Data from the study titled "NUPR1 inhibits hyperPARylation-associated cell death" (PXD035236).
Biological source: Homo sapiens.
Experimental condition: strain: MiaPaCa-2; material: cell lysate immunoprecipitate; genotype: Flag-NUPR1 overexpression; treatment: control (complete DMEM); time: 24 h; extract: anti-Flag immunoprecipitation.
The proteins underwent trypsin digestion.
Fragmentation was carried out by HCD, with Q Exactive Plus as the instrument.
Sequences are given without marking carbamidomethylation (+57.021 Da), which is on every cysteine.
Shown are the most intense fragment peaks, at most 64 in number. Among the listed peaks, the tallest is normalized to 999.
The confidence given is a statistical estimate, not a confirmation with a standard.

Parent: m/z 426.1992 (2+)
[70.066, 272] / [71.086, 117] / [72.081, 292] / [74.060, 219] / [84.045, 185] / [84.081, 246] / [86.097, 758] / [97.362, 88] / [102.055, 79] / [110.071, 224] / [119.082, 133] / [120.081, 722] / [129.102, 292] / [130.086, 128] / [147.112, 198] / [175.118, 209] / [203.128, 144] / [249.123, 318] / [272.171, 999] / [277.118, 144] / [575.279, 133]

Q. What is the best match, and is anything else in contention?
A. FESTDPR [fairly confident]

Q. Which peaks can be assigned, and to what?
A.
175.12	y1+
272.17	y2+
575.28	y5+
277.12	b2+
249.12	a2+
70.07	immonium P
74.06	immonium T
84.05	immonium E-H2O
102.06	immonium E
120.08	immonium F

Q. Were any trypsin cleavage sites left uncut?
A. Zero missed sites.

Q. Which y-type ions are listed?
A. y1, y2 and y5.

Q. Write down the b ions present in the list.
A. b2.

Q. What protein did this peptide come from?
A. Nuclear pore complex protein Nup93 (NUP93, Q8N1F7), residues 539 to 545.